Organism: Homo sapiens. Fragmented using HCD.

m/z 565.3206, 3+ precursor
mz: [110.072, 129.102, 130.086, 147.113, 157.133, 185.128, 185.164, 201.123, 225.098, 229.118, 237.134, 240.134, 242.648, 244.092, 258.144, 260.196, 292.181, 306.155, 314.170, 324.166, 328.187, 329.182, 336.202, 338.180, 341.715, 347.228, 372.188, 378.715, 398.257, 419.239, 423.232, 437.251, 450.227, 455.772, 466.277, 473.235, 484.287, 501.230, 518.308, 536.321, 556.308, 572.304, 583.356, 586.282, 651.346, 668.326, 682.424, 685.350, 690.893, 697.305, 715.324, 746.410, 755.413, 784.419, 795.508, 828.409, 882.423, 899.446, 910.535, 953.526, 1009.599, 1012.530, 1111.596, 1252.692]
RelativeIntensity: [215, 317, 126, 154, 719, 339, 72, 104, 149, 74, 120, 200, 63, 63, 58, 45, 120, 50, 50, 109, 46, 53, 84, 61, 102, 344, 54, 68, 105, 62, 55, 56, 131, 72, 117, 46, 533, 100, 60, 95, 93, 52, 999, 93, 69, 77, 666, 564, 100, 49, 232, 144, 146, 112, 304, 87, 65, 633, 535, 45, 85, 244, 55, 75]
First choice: ALEKNEVDLVVHSLK (confidence 99%)
Elemental formula: C75H128N20O24; Precursor error: -0.6 ppm; Share of listed intensity explained: 90%; Backbone bonds with an ion: 13 of 14; Protein match: Porphobilinogen deaminase (HMBS, P08397); Order not fixed by the main ion series: A1-L2
Marked peaks:
110.072 → imm(H)
129.102 → y1-H2O
130.086 → y1-NH3
147.113 → y1
157.133 → a2
185.128 → b2
201.123 → internal SL
225.098 → internal HS
229.118 → internal EV
237.134 → internal VH
240.134 → internal EK-H2O
242.648 → y4^2+
244.092 → internal NE
258.144 → internal EK
260.196 → y2
292.181 → y5^2+
306.155 → internal VHS-H2O
314.170 → b3
324.166 → internal VHS
328.187 → internal VDL
336.202 → internal VVH
338.180 → internal HSL
341.715 → y6^2+
347.228 → y3
372.188 → internal EKN
398.257 → y7^2+
423.232 → internal VVHS
437.251 → internal VHSL
450.227 → b8^2+
455.772 → y8^2+
466.277 → y4-H2O
484.287 → y4
501.230 → internal EKNE
556.308 → b5
583.356 → y5
668.326 → b6-NH3
682.424 → y6
685.350 → b6
690.893 → y12^2+
746.410 → y13-H2O^2+
755.413 → y13^2+
784.419 → b7
795.508 → y7
882.423 → b8-NH3
899.446 → b8
910.535 → y8
1009.599 → y9
1012.530 → b9
1111.596 → b10
1252.692 → y11